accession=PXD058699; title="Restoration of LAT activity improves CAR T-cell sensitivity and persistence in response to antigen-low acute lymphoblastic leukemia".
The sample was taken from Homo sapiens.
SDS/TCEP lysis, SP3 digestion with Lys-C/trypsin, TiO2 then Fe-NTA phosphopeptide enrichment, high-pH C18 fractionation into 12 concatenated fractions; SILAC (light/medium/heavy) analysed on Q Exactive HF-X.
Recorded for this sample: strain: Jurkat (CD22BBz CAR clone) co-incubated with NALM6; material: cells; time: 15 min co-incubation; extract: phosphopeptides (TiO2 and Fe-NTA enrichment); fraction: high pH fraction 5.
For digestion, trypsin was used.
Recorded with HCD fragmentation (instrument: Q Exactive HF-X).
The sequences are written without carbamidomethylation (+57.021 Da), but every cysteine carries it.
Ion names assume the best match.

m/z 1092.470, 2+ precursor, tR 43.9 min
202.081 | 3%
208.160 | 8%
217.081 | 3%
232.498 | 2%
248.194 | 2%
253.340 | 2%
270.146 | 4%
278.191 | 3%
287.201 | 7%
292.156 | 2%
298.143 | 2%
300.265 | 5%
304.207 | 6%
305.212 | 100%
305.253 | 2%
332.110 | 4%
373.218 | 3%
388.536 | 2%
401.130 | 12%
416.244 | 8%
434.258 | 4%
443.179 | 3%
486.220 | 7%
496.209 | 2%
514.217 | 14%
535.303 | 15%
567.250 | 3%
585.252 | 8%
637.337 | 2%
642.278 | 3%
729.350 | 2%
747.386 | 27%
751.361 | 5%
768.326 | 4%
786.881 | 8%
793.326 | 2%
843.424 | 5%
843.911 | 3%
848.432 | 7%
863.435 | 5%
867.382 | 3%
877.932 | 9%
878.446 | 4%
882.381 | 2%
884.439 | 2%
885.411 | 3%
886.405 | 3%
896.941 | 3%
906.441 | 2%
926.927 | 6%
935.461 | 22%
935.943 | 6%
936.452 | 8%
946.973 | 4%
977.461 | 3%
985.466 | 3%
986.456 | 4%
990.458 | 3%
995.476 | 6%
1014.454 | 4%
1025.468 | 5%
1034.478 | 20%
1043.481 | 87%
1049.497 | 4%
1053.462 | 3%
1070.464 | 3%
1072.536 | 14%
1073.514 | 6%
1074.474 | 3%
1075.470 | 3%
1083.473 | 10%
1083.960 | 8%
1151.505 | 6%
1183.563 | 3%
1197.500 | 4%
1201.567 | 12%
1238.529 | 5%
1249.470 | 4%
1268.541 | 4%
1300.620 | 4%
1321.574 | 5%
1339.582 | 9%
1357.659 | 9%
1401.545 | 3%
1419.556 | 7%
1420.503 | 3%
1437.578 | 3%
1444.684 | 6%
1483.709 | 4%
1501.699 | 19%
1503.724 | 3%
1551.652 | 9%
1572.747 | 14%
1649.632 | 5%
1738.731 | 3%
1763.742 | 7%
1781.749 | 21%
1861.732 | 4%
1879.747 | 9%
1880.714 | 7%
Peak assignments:
208.160  y2 +GK[Label:2H(4)]
305.212  y3 +P
434.258  y4 +E
535.303  y5 +T
747.386  y7 +PD
848.432  y8 +T
935.461  y9 +S
1072.536  y10 +H
1201.567  y11 +E
1300.620  y12 +V
1357.659  y13 +G
1444.684  y14 +S
1501.699  y15 +G
751.361  y15^2
1572.747  y16 +A
786.881  y16^2
843.424  y17^2 +I
926.927  y18^2 +S[Phospho]
217.081  b2 +SE
332.110  b3 +D
1249.470  b12
1437.578  b14 +ST
1649.632  b16 +PD
1879.747  b18 +TE
287.201  y3-H2O
416.244  y4-H2O
1183.563  y11-H2O
1483.709  y15-H2O
877.932  y18-H3PO4^2
401.130  b4-H3PO4
514.217  b5-H3PO4
585.252  b6-H3PO4
642.278  b7-H3PO4
885.411  b10-H3PO4
1014.454  b11-H3PO4
1151.505  b12-H3PO4
1238.529  b13-H3PO4
1339.582  b14-H3PO4
1419.556  b14-H2O
1551.652  b16-H3PO4
1781.749  b18-H3PO4
1861.732  b18-H2O
1043.481  precursor-H3PO4^2
1083.473  precursor-H2O^2
1083.960  precursor-NH3^2
202.081  internal GSG
443.179  internal PDTE
Peptide call: SEDS[Phospho]IAGSGVEHSTPDTEPGK[Label:2H(4)]
Confidence: 99%
Modifications: phosphorylation on S4 and a SILAC label on K21
Formula: C85H131[2H]4N24O41P
Theoretical neutral mass: 2182.9205 Da
Intensity explained: 73%
Backbone bonds with an ion: 17 of 20
Precursor neutral mass: 2182.925 Da
Residues the ladder does not order: S1-E2, P15-D16, G20-K21